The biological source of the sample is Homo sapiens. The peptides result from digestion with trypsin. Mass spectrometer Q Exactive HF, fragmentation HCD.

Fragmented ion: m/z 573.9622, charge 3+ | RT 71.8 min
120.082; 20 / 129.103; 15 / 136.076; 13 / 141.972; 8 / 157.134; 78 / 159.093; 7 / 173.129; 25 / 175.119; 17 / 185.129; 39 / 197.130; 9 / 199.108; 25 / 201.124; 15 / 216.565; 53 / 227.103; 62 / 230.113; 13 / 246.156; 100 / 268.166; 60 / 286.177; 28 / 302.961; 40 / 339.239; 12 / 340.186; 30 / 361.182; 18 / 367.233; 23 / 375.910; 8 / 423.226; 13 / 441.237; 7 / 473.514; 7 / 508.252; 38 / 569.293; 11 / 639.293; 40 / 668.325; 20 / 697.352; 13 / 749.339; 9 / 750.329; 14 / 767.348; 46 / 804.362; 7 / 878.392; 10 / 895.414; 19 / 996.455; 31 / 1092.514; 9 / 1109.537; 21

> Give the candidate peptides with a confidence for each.
ALTVPELTQQMFDAR (prob. 0.99)

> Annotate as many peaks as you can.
{"120.082": "immonium F", "157.134": "a_2", "173.129": "int(TV-CO)", "175.119": "y_1", "185.129": "b_2", "197.130": "int(VP)", "199.108": "int(PE-CO)", "201.124": "int(TV)", "227.103": "int(PE)", "230.113": "int(TQ)", "246.156": "y_2", "268.166": "b_3-H2O", "286.177": "b_3", "340.186": "int(PEL)", "361.182": "y_3", "367.233": "b_4-H2O", "441.237": "int(PELT)", "508.252": "y_4", "569.293": "int(PELTQ)", "639.293": "y_5", "668.325": "y_11++", "697.352": "int(PELTQQ)", "749.339": "y_6-H2O", "750.329": "y_6-NH3", "767.348": "y_6", "878.392": "y_7-NH3", "895.414": "y_7", "996.455": "y_8", "1092.514": "y_9-NH3", "1109.537": "y_9"}

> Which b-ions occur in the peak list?
b2 and b3.

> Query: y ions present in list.
y1, y2, y3, y4, y5, y6, y7, y8, y9 and y11.